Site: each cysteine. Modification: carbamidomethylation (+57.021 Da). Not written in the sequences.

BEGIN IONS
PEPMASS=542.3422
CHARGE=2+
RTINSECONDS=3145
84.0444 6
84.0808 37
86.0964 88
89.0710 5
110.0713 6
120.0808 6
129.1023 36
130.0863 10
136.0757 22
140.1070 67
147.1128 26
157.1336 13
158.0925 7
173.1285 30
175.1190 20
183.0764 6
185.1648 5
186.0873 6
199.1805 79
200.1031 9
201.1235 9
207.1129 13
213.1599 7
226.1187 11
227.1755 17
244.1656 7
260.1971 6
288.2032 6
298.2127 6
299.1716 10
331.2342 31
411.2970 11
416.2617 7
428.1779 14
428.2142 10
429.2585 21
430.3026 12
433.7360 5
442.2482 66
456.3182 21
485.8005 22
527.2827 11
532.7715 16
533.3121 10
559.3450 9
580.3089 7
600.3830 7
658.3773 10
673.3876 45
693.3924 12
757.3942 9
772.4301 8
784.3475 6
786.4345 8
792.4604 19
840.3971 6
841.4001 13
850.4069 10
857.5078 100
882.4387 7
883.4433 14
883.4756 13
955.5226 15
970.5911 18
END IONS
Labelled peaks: imm(E-H2O) = 84.0444, imm(K-NH3) = 84.0808, imm(L/I) = 86.0964, y1-H2O+ = 129.1023, y1-NH3+ = 130.0863, y1+ = 147.1128, a2+ = 199.1805, b2+ = 227.1755, internal IK(+56.03) = 298.2127, internal K(+56.03)N = 299.1716, y2+ = 331.2342, b3+ = 411.2970, internal K(+56.03)NE = 428.2142, y6++ = 429.2585, y3+ = 430.3026, y7++ = 485.8005, internal K(+56.03)NEV = 527.2827, y4+ = 559.3450, y5+ = 673.3876, y6+ = 857.5078, y7+ = 970.5911
Proposed sequence: IIK(+56.03)NEVK(+56.03)K
Reliability: good, 90%
Modified residues: propionylation on K3 and propionylation on K7; Error: -0.1 ppm; Matched intensity: 52%; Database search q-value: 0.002; Source protein: Large ribosomal subunit protein eL14 (RPL14, P50914); Location: 122-129; Taxon: Homo sapiens; Stretches of unproven order: none

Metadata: Species listed for the study: Escherichia coli and Homo sapiens. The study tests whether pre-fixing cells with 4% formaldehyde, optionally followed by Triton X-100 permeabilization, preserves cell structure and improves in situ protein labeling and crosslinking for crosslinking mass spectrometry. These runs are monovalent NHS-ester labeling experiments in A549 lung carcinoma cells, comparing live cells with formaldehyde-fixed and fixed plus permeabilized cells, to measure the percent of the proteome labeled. Digestion protease: trypsin. MS2 spectra: HCD, acquired on Orbitrap Eclipse.